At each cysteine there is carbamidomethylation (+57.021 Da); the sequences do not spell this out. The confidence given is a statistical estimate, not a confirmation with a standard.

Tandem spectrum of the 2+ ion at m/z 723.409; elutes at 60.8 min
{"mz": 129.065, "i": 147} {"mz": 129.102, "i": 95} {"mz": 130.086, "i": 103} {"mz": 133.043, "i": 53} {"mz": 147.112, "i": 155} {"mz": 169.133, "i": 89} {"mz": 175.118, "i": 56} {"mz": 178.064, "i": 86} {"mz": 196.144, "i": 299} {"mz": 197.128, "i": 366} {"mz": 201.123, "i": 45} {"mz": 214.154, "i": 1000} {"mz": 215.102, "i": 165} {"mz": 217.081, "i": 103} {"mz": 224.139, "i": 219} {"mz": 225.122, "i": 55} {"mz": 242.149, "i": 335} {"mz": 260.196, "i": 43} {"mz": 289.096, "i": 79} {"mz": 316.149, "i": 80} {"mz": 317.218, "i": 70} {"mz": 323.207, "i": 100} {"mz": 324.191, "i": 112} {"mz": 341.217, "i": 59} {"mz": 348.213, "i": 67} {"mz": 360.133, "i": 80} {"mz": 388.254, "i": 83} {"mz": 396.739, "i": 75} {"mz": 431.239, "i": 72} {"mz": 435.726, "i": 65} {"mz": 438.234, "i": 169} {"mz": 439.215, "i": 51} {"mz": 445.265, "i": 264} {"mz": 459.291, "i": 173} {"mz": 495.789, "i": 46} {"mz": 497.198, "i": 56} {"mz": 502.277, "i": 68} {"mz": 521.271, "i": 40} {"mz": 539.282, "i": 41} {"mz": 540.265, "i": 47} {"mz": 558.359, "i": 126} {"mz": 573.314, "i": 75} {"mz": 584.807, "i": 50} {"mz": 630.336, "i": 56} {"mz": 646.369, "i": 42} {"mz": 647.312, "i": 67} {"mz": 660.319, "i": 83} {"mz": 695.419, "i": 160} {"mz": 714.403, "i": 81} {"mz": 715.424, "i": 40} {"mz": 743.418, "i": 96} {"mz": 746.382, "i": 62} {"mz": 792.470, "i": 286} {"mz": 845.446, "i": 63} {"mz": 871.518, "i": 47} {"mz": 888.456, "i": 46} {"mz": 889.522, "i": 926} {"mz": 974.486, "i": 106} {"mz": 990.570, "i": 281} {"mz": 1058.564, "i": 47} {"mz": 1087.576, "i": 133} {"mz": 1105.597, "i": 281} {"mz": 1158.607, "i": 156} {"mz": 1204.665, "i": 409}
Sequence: QIVDTPPHVAAGLK 99%
Chemical formula: C65H108N18O19; Share of listed intensity explained: 78%; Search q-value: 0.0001; Protein match: Splicing factor 45 (RBM17, Q96I25); Residues: 67-80; Taxon: Homo sapiens; Measured neutral mass: 1444.803 Da; Residues whose order the peaks leave open: Q1-I2
Matched peaks:
y1 +K	147.112
y2 +L	260.196
y3 +G	317.218
y4 +A	388.254
y5 +A	459.291
y6 +V	558.359
y7 +H	695.419
y7²⁺	348.213
y8 +P	792.470
y8²⁺	396.739
y9 +P	889.522
y9²⁺	445.265
y10 +T	990.570
y10²⁺	495.789
y11 +D	1105.597
y12 +V	1204.665
b2 +QI	242.149
b3 +V	341.217
b8	888.456
b10 +VA	1058.564
y1-H2O	129.102
y1-NH3	130.086
y11-H2O	1087.576
b2-H2O	224.139
b2-NH3	225.122
b3-H2O	323.207
b3-NH3	324.191
b4-H2O	438.234
b4-NH3	439.215
b5-H2O	539.282
b5-NH3	540.265
b8-H2O²⁺	435.726
b10-NH3²⁺	521.271
b12-H2O²⁺	584.807
a2	214.154
precursor-H2O²⁺	714.403
internal AG	129.065
internal VD	215.102
internal DT	217.081
internal VDT	316.149
internal PPHV	431.239
internal PPHVA	502.277
internal PPHVAA	573.314

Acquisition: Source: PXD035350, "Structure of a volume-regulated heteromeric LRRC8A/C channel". Organisms in this study: Homo sapiens and Mus musculus. Digest: trypsin. Instrument used: Orbitrap Exploris 480.